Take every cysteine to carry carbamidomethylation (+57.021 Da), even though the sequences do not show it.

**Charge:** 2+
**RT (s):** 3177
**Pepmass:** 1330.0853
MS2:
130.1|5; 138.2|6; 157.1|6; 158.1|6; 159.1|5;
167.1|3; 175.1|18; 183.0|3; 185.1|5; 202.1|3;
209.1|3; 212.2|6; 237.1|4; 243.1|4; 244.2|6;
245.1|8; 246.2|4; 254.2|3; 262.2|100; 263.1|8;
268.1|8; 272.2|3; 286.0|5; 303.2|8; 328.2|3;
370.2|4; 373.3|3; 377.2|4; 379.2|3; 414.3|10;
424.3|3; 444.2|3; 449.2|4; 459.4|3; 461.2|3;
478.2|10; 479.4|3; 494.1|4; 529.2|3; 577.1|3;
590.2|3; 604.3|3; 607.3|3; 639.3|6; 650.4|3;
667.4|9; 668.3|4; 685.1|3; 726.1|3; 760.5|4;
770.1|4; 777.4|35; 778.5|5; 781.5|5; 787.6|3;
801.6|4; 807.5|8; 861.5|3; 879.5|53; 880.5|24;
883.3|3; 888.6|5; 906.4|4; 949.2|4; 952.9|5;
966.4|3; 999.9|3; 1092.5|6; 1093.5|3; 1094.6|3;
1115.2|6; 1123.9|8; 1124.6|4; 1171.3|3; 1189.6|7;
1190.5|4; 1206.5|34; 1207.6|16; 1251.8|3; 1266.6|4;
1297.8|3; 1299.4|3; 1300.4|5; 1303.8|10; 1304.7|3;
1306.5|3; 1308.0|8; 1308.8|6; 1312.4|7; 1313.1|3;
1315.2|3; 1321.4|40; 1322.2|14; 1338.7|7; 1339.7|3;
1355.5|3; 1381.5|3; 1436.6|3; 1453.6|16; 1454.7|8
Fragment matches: 175.1 [y1 +R]; 262.2 [y2 +S]; 377.2 [y3 +D]; 478.2 [y4 +T]; 607.3 [y5 +E]; 777.4 [y7 +GL]; 906.4 [y8 +E]; 1092.5 [y9 +W]; 1206.5 [y10 +N]; 185.1 [b2 +PS]; 414.3 [b4 +TQ]; 667.4 [b6 +PR]; 879.5 [b8 +PD]; 1338.7 [b12]; 1453.6 [b13 +D]; 244.2 [y2-H2O]; 245.1 [y2-NH3]; 461.2 [y4-NH3]; 590.2 [y5-NH3]; 1189.6 [y10-NH3]; 167.1 [b2-H2O]; 268.1 [b3-H2O]; 650.4 [b6-NH3]; 861.5 [b8-H2O]; 1436.6 [b13-NH3]; 639.3 [a6]; 1124.6 [a10]; 1321.4 [p-H2O(2+)]; 479.4 [y4 13C]; 668.3 [b6 13C]; 778.5 [y7 13C]; 880.5 [b8 13C]; 1093.5 [y9 13C]; 1190.5 [y10-NH3 13C]; 1207.6 [y10 13C]; 1339.7 [b12 13C]; 1454.7 [b13 13C]
Candidate: PSTQPRPDSWGEDNWEGLETDSR (confidence 99%)
Mods: none; Calculated monoisotopic mass: 2658.1583 Da; Bonds covered: 14 of 22; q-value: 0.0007; Protein: N-terminal kinase-like protein (SCYL1, Q96KG9); Protein positions: 746-768; Species: Homo sapiens; Precursor neutral mass: 2658.156 Da; Residues the ladder does not order: P1-S2, T3-Q4, P5-R6, P7-D8, S9-E12, G17-L18

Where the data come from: The sample derives from Homo sapiens. Recorded for this sample: run type: fraction series; strain: HCCLM3; material: cultured cells; health: hepatocellular carcinoma; medium: DMEM with 10% fetal bovine serum; extract: whole-cell lysate tryptic peptides, high-pH reversed-phase fractionated; fraction: 3. Cleavage enzyme: trypsin. Instrument used: Q Exactive HF. Fragmentation used: HCD. Expect fragment mass errors of up to 0.5 m/z.